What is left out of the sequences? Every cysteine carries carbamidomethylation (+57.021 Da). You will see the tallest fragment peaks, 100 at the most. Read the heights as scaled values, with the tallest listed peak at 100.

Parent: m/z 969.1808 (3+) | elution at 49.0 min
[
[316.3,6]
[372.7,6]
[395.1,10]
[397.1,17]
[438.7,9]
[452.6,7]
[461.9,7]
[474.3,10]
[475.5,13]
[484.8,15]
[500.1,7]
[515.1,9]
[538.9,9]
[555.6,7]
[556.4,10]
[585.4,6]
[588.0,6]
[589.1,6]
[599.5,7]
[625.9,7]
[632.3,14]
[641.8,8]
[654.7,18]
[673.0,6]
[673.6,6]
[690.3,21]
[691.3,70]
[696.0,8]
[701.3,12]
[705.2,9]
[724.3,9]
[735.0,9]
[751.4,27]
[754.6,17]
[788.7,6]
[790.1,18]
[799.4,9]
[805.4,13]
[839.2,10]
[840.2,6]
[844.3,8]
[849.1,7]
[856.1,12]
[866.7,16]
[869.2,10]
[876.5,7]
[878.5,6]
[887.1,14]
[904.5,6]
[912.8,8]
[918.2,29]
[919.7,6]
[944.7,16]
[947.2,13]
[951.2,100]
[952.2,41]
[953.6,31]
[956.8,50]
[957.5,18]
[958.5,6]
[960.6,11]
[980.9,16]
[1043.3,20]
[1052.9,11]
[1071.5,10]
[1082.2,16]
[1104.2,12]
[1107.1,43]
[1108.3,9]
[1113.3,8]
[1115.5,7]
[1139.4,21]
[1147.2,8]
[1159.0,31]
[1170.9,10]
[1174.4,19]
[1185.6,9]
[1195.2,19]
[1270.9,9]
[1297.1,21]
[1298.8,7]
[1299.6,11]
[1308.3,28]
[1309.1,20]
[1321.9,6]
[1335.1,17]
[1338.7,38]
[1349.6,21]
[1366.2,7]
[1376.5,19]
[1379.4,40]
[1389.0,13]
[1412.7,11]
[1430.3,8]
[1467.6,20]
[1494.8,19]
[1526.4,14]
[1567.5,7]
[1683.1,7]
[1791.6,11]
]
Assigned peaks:
474.3,y(4)
589.1,y(5)
805.4,y(7)
484.8,y(8)^2+
1195.2,y(10)
654.7,y(11)^2+
1379.4,y(12)
1567.5,y(14)
1297.1,y(23)^2+
1338.7,b(12)
799.4,b(15)^2+
856.1,b(16)^2+
912.8,b(17)^2+
1159.0,b(21)^2+
1366.2,b(25)^2+
951.2,y(8)-NH3
960.6,b(18)-H2O^2+
1299.6,b(24)-H2O^2+
690.3,y(6) or y(12)^2+
1308.3,y(11) or b(24)^2+
952.2,y(8)-NH3 isotope
Shortlist:
1) LQAINVEVIKETSTALNLYDTDAIDR, probability 99%
Mods: none | Chemical formula: C126H209N33O45 | Error: +4.3 ppm | Measured neutral mass: 2904.521 Da

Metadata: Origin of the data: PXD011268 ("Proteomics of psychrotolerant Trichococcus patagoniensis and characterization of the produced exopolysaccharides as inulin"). Organism of origin: Trichococcus patagoniensis. Sample details: strain: DSM 18806T; material: cells; treatment: growth at 30 °C; extract: French press lysate, in-gel tryptic digest; fraction: gel slice b. The sample was digested using trypsin. Acquisition: CID on LTQ Orbitrap. Fragments were measured at unit resolution, so match them within 0.5 m/z.